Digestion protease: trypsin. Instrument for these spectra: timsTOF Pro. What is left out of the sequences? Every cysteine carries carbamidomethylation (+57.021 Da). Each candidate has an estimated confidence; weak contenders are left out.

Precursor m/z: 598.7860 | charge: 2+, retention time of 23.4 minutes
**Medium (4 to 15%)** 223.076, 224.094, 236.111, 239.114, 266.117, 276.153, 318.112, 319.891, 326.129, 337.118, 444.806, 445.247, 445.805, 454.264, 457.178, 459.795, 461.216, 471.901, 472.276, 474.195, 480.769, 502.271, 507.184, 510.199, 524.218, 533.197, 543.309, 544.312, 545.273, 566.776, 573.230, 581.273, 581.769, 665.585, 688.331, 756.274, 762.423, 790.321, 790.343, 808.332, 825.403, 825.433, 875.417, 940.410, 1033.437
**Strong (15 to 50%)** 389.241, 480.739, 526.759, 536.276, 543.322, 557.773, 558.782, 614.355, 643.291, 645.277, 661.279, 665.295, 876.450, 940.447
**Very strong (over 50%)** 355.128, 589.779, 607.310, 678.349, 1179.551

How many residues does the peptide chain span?
10 residues long.

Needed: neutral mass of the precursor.
1195.557 Da. Working: subtract the proton mass 1.00728 from the m/z, then multiply by 2.

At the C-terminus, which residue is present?
K = lysine.

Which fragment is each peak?
276.153: y2, 389.241: y3, 536.276: y4, 607.310: y5, 678.349: y6, 940.447: y8, 808.332: b7, 472.276: y4-64, 614.355: y6-64, 876.450: y8-64, 239.114: b2-18, 355.128: b3-17, 573.230: b5-17, 643.291: b6-18, 790.321: b7-18, 1033.437: b9-17, 589.779: parent-18(2+)

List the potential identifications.
QQDFAAM[Oxidation]IEK (prob. 99%)

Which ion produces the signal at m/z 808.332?
Peak at m/z 808.332, assigned b7: the first 7 residues (QQDFAAM), charge 1+.

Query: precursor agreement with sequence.
The expected m/z is 598.7844, making the error +2.6 ppm.

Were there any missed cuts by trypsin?
No site was missed.

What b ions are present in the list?
b7.